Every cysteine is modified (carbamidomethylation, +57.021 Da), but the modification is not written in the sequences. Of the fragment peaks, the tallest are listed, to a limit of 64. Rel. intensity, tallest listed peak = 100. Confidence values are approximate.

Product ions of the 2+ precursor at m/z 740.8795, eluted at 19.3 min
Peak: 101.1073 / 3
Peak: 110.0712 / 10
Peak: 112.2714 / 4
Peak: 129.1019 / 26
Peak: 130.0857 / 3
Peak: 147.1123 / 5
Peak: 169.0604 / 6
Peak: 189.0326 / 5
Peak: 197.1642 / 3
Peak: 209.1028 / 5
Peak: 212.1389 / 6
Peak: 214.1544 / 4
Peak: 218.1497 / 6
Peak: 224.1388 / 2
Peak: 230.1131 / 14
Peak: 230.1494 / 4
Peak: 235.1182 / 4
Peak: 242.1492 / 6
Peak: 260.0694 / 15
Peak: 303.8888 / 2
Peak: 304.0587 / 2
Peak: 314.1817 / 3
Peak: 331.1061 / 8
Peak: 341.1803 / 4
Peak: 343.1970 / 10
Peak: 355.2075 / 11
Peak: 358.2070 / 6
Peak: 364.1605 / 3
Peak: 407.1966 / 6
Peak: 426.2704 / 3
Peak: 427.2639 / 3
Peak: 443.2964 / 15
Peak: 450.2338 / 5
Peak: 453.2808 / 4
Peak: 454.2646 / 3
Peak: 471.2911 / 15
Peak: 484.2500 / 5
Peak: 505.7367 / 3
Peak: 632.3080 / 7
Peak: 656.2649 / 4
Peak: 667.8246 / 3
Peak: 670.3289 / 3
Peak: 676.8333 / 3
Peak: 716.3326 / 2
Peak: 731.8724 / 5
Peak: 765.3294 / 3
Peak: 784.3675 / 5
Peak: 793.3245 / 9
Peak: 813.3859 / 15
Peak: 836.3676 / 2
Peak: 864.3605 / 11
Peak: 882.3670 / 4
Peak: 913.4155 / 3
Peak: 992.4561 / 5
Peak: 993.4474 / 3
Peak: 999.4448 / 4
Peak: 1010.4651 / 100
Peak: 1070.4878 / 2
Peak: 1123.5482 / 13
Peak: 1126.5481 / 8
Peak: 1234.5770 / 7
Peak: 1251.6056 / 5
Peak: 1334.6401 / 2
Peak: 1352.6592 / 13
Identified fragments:
| m/z | ion |
|---|---|
| 101.1073 | a1 |
| 110.0712 | imm. H |
| 129.1019 | y1-H2O |
| 130.0857 | y1-NH3 |
| 147.1123 | y1 |
| 209.1028 | int HA |
| 212.1389 | b2-H2O |
| 214.1544 | int QI-CO |
| 218.1497 | y2 |
| 230.1131 | int TQ |
| 230.1494 | b2 |
| 242.1492 | int QI |
| 341.1803 | b3-NH3 |
| 343.1970 | int TQI |
| 355.2075 | y3 |
| 358.2070 | b3 |
| 443.2964 | a4 |
| 453.2808 | b4-H2O |
| 454.2646 | b4-NH3 |
| 471.2911 | b4 |
| 484.2500 | y4 |
| 505.7367 | y8^2+ |
| 632.3080 | b10^2+ |
| 656.2649 | int PENWE |
| 667.8246 | b11^2+ |
| 670.3289 | y5 |
| 676.8333 | y11^2+ |
| 731.8724 | p-H2O^2+ |
| 784.3675 | y6 |
| 793.3245 | int PENWEH |
| 913.4155 | y7 |
| 992.4561 | y8-H2O |
| 993.4474 | y8-NH3 |
| 1010.4651 | y8 |
| 1123.5482 | y9 |
| 1126.5481 | b9 |
| 1234.5770 | y10-NH3 |
| 1251.6056 | y10 |
| 1334.6401 | b11 |
| 1352.6592 | y11 |
Proposed sequence: KTQIPENWEHAK
Est. probability: 0.99
Modifications: none; Formula: C66H101N19O20; Calculated monoisotopic mass: 1479.7470 Da; Precursor error: -1.7 ppm; Bonds covered: 11 of 11; Protein match: Dystrophin (DMD, P11532); Organism: Homo sapiens; Order taken from the database: none

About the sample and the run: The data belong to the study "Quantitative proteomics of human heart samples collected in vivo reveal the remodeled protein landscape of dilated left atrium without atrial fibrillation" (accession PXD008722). The specimen is from Homo sapiens. Experimental condition: material: right atrium biopsy; clinical group: mitral valve regurgitation; fraction: 12. Protein cleavage by trypsin. Fragmentation by HCD; spectra measured on Q Exactive.